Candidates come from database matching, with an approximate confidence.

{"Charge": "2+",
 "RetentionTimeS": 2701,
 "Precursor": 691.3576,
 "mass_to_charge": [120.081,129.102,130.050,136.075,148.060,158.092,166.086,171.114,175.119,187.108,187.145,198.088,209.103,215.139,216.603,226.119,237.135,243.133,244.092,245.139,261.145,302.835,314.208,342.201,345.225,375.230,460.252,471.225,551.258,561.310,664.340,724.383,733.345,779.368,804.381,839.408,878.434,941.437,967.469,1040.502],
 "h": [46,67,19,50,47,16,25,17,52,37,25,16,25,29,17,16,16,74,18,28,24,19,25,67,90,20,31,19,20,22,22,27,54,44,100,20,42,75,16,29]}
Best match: [+27.9949]-TLVVHAGTDDLGR - favoured or T[+27.9949]LVVHAGTDDLGR - outside chance
Neutral mass: 1380.701 Da
Annotation, assuming the first: 175.119 y1; 345.225 y3; 460.252 y4; 733.345 y7; 804.381 y8; 941.437 y9; 471.225 y9^2+; 1040.502 y10; 130.050 b1; 243.133 b2; 342.201 b3; 158.092 y1-17; 215.139 a2; 314.208 a3; 171.114 LG internal; 209.103 HA internal; 237.135 VH internal

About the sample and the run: The sample: material: conidial surface peptides (trypsin shaving); medium: potato dextrose agar. The proteins underwent trypsin digestion. Acquired on Q Exactive HF.